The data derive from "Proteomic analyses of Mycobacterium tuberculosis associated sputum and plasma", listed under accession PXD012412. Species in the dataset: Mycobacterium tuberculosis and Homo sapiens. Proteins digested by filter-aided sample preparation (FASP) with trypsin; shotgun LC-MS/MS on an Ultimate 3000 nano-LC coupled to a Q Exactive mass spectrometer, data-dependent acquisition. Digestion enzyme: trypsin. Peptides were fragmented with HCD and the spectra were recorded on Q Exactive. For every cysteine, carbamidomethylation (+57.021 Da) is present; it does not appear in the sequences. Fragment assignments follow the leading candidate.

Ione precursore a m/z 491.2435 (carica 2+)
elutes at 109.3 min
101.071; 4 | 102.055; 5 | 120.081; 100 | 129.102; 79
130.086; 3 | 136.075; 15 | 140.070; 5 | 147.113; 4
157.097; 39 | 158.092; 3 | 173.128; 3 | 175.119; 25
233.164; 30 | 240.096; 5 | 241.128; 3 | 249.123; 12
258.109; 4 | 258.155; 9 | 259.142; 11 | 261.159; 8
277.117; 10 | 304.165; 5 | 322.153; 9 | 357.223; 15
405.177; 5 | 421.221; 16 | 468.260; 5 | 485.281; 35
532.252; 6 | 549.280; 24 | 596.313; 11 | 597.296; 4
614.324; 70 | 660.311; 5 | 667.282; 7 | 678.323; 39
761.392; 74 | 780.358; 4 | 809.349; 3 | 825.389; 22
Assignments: [(175.119, "y1 +R"), (322.153, "y2 +M[Oxidation]"), (421.221, "y3 +V"), (549.280, "y4 +Q"), (678.323, "y5 +E"), (825.389, "y6 +F"), (157.097, "b1 +[Carbamyl]-L"), (304.165, "b2 +F"), (158.092, "y1-NH3"), (258.155, "y2-CH4SO"), (357.223, "y3-CH4SO"), (485.281, "y4-CH4SO"), (532.252, "y4-NH3"), (614.324, "y5-CH4SO"), (660.311, "y5-H2O"), (761.392, "y6-CH4SO"), (129.102, "a1"), (240.096, "int(EQ-H2O)"), (249.123, "int(FE-CO)"), (258.109, "int(EQ)"), (277.117, "int(FE)"), (405.177, "int(FEQ)"), (101.071, "imm. Q"), (102.055, "imm. E"), (120.081, "imm. F")]
Match: [Carbamyl]-LFEQVM[Oxidation]R
Confidence: highly likely
Chemical formula: C42H68N12O13S
Calculated monoisotopic mass: 980.4750 Da
Mass error: -2.5 ppm
Bond coverage: 6 of 6
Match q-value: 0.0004
Taxon: Homo sapiens